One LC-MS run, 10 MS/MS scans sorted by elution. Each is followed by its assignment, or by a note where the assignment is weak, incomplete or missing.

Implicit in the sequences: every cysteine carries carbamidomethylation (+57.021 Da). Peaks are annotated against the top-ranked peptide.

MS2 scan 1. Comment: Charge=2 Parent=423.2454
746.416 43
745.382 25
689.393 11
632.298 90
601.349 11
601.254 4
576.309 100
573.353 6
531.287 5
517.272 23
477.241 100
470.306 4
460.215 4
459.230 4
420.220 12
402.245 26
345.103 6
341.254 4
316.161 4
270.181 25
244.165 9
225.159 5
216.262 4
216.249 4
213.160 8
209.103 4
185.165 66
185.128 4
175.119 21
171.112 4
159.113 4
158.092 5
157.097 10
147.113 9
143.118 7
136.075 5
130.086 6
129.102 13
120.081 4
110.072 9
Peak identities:
m/z 477.24: y5
m/z 576.31: y6
m/z 185.17: internal IV-CO
m/z 746.42: y8
m/z 270.18: b3
m/z 175.12: y1
m/z 129.10: a2
m/z 420.22: y4
m/z 689.39: y7
m/z 157.10: b2
m/z 213.16: internal IV
m/z 143.12: internal GI-CO
m/z 158.09: y1-NH3
m/z 459.23: y5-H2O
m/z 171.11: internal GI
m/z 460.22: y5-NH3
m/z 316.16: y3-NH3
Call: VGIVGSTGR
Conf.: firm, 99%
Matched intensity: 62% | Order not shown by the fragments: S6-G8

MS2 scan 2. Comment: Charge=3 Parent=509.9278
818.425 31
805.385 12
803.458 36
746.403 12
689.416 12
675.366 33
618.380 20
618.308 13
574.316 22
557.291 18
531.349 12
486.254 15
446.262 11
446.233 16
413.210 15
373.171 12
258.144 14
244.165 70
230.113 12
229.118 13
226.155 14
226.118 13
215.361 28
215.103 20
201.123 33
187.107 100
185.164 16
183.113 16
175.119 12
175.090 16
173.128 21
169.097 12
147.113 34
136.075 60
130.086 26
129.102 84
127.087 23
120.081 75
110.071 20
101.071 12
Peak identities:
m/z 129.10: y1-H2O
m/z 120.08: Imm-F
m/z 244.17: y2
m/z 136.08: Imm-Y
m/z 147.11: y1
m/z 201.12: a2
m/z 675.37: y6
m/z 130.09: y1-NH3
m/z 574.32: y5
m/z 557.29: y5-NH3
m/z 486.25: b4
m/z 226.16: y2-H2O
m/z 229.12: b2
m/z 373.17: internal DKE
m/z 101.07: Imm-Q
m/z 446.26: y4
Call: LDKEYGFTQTTPK
Conf.: firm, 99%
Matched intensity: 51% | Order not shown by the fragments: L1-D2, K3-E4, Y5-F7

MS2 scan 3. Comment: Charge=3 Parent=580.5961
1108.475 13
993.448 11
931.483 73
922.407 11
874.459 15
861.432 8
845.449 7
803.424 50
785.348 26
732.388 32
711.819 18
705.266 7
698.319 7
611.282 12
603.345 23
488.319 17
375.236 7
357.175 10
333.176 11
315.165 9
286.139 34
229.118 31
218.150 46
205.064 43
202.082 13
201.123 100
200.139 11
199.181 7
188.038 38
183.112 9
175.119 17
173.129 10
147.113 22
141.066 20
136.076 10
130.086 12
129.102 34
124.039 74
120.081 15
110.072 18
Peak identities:
m/z 201.12: y2-NH3
m/z 218.15: y2
m/z 205.06: b2
m/z 129.10: y1-H2O
m/z 229.12: internal LD
m/z 785.35: y7
m/z 147.11: y1
m/z 141.07: b2-CH4SO
m/z 110.07: Imm-H
m/z 711.82: y13²⁺
m/z 120.08: Imm-F
m/z 1108.48: y10
m/z 202.08: internal SN
m/z 130.09: y1-NH3
m/z 611.28: y5
m/z 922.41: y8
m/z 993.45: y9
m/z 200.14: y2-H2O
m/z 333.18: y3
m/z 315.17: y3-H2O
m/z 698.32: y6
Call: GM(ox)LSNLDAHSSFMDAK
Conf.: firm, 99%
Matched intensity: 52% | Order not shown by the fragments: G1-M2, S4-L6, F12-M13

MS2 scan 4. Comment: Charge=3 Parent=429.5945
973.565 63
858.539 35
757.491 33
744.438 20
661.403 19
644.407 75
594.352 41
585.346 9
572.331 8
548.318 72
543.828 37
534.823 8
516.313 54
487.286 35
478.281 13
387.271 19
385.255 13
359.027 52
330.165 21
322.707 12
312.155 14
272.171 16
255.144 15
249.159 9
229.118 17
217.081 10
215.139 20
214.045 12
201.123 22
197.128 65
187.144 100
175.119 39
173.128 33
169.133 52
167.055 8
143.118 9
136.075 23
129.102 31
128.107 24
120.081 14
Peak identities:
m/z 187.14: internal TL-CO
m/z 644.41: y5
m/z 548.32: b10-NH3²⁺
m/z 197.13: internal TL-H2O
m/z 973.57: y8
m/z 516.31: y4
m/z 594.35: y10²⁺
m/z 175.12: y1
m/z 543.83: y9²⁺
m/z 487.29: y8²⁺
m/z 858.54: y7
m/z 757.49: y6
m/z 173.13: a2
m/z 201.12: b2
m/z 330.17: internal TLD
m/z 215.14: internal TL
m/z 387.27: y3
m/z 229.12: internal LD
m/z 312.16: internal TLD-H2O
m/z 478.28: y8-H2O²⁺
m/z 322.71: y5²⁺
m/z 217.08: internal DT
m/z 585.35: y10-H2O²⁺
m/z 534.82: y9-H2O²⁺
Call: VTLDTLKEVIR
Conf.: firm, 99%
Matched intensity: 72% | Order not shown by the fragments: V9-I10

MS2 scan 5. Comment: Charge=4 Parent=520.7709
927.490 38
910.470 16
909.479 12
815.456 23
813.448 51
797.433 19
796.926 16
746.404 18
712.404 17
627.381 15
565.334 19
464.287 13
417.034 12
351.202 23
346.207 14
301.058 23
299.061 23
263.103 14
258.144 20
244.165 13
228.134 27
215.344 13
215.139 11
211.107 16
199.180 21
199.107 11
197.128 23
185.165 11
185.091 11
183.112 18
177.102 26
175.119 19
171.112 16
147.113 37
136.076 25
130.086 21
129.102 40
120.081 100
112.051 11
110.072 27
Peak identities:
m/z 120.08: Imm-F
m/z 129.10: y1-H2O
m/z 147.11: y1
m/z 110.07: Imm-H
m/z 130.09: y1-NH3
m/z 258.14: y2-NH3
m/z 797.43: y15²⁺ isotope
m/z 746.40: y14²⁺
m/z 796.93: y15²⁺
Call: AGFDPTGADLHVGHAVLFQK
Conf.: tentative, 60%

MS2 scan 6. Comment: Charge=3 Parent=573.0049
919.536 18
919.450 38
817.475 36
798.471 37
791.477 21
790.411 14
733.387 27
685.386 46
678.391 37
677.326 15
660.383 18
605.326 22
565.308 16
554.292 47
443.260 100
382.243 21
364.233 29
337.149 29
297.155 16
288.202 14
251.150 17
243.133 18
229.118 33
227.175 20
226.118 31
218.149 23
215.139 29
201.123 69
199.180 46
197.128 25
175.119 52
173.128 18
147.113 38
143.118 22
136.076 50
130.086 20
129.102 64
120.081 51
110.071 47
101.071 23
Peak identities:
m/z 443.26: y4
m/z 201.12: y2-NH3
m/z 129.10: y1-H2O
m/z 110.07: Imm-H
m/z 554.29: y5-H2O
m/z 199.18: a2
m/z 685.39: y6
m/z 147.11: y1
m/z 798.47: y7
m/z 678.39: b6
m/z 226.12: internal PQ
m/z 364.23: b3
m/z 215.14: internal IE-CO
m/z 101.07: Imm-Q
m/z 218.15: y2
m/z 791.48: b7
m/z 130.09: y1-NH3
m/z 227.18: b2
m/z 660.38: b6-H2O
m/z 919.54: b8
m/z 243.13: internal IE
m/z 251.15: internal IH
m/z 297.16: internal PQA
Call: IIHISNLQIIEPQAK
Conf.: firm, 99%
Matched intensity: 63% | Order not shown by the fragments: I4-N6, I10-E11, P12-Q13

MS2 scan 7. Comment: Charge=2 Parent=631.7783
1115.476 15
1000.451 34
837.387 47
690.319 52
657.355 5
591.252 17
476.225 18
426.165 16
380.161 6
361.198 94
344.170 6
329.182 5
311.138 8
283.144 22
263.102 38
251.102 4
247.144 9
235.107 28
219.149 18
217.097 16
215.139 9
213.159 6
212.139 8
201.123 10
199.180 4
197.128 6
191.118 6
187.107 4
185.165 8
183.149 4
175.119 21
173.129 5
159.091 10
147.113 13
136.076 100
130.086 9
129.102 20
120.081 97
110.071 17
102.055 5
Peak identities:
m/z 136.08: Imm-Y
m/z 120.08: Imm-F
m/z 361.20: y2
m/z 690.32: y5
m/z 837.39: y6
m/z 263.10: b2
m/z 1000.45: y7
m/z 235.11: a2
m/z 283.14: internal YF-CO
m/z 175.12: y1
m/z 219.15: internal FV-CO
m/z 476.23: y3
m/z 591.25: y4
m/z 426.17: b3
m/z 1115.48: y8
m/z 159.09: Imm-W
m/z 247.14: internal FV
m/z 311.14: internal YF
m/z 344.17: y2-NH3
Call: FDYFVDDWR
Conf.: firm, 99%
Matched intensity: 79% | Order not shown by the fragments: none

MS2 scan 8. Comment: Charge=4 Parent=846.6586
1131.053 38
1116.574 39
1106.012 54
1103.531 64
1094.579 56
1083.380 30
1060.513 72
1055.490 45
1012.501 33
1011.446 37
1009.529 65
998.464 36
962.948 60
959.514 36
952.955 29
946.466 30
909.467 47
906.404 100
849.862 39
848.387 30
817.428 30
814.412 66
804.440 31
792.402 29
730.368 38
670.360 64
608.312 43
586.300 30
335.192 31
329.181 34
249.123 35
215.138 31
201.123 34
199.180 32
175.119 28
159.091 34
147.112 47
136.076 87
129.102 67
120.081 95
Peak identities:
m/z 129.10: y1-H2O
m/z 1009.53: y19²⁺
m/z 1094.58: y21²⁺
m/z 147.11: y1
m/z 909.47: y17²⁺
m/z 1083.38: b9
Call: AEMM(ox)QVM(ox)DDIGLTVMLGHHEVAQAQGEIGIK
Conf.: speculative, 20%
Close rivals: AEM(ox)MQVM(ox)DDIGLTVMLGHHEVAQAQGEIGIK (speculative, 20%); AEM(ox)M(ox)QVMDDIGLTVMLGHHEVAQAQGEIGIK (speculative, 15%)
Localization is not certain.

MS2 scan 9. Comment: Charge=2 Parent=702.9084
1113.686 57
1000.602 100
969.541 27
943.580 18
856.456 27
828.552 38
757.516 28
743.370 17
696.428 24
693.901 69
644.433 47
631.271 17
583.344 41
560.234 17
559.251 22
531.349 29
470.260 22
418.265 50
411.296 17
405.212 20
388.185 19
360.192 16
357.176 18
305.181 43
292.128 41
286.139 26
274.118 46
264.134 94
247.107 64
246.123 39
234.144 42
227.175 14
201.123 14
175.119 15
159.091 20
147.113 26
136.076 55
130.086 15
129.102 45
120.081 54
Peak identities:
m/z 1000.60: y10
m/z 264.13: a2
m/z 693.90: precursor-H2O²⁺
m/z 1113.69: y11
m/z 136.08: Imm-Y
m/z 418.27: y4
m/z 644.43: y6
m/z 274.12: b2-H2O
m/z 129.10: y1-H2O
m/z 305.18: y3
m/z 234.14: y2
m/z 292.13: b2
m/z 828.55: y8
m/z 531.35: y5
m/z 757.52: y7
m/z 856.46: b8-H2O
m/z 969.54: b9-H2O
m/z 286.14: internal IGD
m/z 147.11: y1
m/z 559.25: b5-H2O
m/z 405.21: b3
m/z 388.19: b3-NH3
m/z 357.18: internal IGDA
m/z 943.58: y9
m/z 743.37: b7-H2O
m/z 631.27: b6-NH3
m/z 560.23: b5-NH3
m/z 411.30: internal AILL
m/z 130.09: y1-NH3
m/z 227.18: internal IL
Call: QYIGDAILLLASK
Conf.: tentative, 50%
Close rivals: QYIGDAILILASK (tentative, 50%)
Mass alone cannot separate the I and L versions.

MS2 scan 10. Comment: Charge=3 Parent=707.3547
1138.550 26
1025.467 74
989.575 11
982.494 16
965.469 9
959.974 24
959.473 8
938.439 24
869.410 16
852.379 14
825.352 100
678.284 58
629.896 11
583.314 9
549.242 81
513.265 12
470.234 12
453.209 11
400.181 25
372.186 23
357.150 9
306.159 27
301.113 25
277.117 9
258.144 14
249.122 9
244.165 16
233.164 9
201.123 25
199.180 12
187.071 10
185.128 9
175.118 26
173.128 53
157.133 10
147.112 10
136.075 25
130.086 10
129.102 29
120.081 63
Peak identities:
m/z 825.35: y7
m/z 549.24: y5
m/z 1025.47: y9
m/z 120.08: Imm-F
m/z 678.28: y6
m/z 173.13: internal LS-CO
m/z 306.16: y2
m/z 175.12: y1
m/z 1138.55: y10
m/z 400.18: b4
m/z 201.12: internal LS
m/z 301.11: b3
m/z 938.44: y8
m/z 372.19: a4
m/z 869.41: b8
m/z 982.49: b9
m/z 852.38: b8-NH3
m/z 513.27: b5
m/z 470.23: internal IQNN
m/z 187.07: b2
m/z 277.12: internal FE
m/z 357.15: internal QNN
m/z 249.12: internal FE-CO
m/z 965.47: b9-NH3
Call: ADNVIQNNLLSIFEGGEMR
Conf.: firm, 99%
Matched intensity: 77% | Order not shown by the fragments: A1-D2, Q6-N8, G15-E17

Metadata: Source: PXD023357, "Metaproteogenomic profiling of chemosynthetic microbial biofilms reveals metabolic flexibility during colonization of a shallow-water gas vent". Enzyme: trypsin.